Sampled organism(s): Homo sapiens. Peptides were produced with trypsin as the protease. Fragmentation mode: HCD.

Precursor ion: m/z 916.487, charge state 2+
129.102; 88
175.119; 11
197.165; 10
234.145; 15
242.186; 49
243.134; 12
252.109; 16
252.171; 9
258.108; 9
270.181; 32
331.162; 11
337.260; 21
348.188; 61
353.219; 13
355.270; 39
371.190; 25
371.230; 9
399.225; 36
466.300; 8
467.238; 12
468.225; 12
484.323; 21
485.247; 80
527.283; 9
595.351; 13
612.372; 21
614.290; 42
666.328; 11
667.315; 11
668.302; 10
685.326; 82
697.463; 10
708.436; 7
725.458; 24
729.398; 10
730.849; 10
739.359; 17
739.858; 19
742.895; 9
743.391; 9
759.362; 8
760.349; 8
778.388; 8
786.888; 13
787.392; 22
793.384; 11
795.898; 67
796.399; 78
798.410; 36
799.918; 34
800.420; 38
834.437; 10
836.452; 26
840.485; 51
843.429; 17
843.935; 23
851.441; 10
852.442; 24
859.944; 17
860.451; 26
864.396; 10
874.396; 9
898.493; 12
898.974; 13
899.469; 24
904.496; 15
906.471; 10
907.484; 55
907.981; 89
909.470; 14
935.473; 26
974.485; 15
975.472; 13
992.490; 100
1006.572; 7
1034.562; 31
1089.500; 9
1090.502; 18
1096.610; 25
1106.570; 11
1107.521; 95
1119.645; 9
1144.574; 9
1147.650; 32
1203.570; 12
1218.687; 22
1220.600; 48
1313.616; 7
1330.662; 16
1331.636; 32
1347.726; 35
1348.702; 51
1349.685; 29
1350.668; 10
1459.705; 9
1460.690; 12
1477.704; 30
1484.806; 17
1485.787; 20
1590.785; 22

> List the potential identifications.
LKLEQIDGHIAEHNSK
Assignment confidence: 99%

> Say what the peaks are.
[(234.145, "y2"), (348.188, "y3"), (485.247, "y4"), (614.290, "y5"), (685.326, "y6"), (798.410, "y7"), (935.473, "y8"), (992.490, "y9"), (1107.521, "y10"), (1220.600, "y11"), (1477.704, "y13"), (739.359, "y13++"), (1590.785, "y14"), (795.898, "y14++"), (859.944, "y15++"), (242.186, "b2"), (355.270, "b3"), (612.372, "b5"), (725.458, "b6"), (840.485, "b7"), (1034.562, "b9"), (1147.650, "b10"), (1218.687, "b11"), (1347.726, "b12"), (742.895, "b13++"), (799.918, "b14++"), (843.429, "b15++"), (129.102, "y1-H2O"), (331.162, "y3-NH3"), (467.238, "y4-H2O"), (468.225, "y4-NH3"), (667.315, "y6-H2O"), (668.302, "y6-NH3"), (974.485, "y9-H2O"), (975.472, "y9-NH3"), (1089.500, "y10-H2O"), (1203.570, "y11-NH3"), (1331.636, "y12-NH3"), (1459.705, "y13-H2O"), (1460.690, "y13-NH3"), (730.849, "y13-NH3++"), (786.888, "y14-H2O++"), (337.260, "b3-H2O"), (466.300, "b4-H2O"), (595.351, "b5-NH3"), (708.436, "b6-NH3"), (697.463, "a6"), (1006.572, "a9"), (1119.645, "a10"), (907.484, "parent-H2O++"), (907.981, "parent-NH3++"), (243.134, "int. LE"), (252.109, "int. HN"), (258.108, "int. EQ"), (353.219, "int. KLE-H2O"), (371.190, "int. LEQ"), (371.230, "int. KLE"), (739.858, "y13++ isotope"), (743.391, "b13++ isotope"), (787.392, "y14-H2O++ isotope"), (796.399, "y14++ isotope"), (800.420, "b14++ isotope"), (843.935, "b15++ isotope"), (860.451, "y15++ isotope")]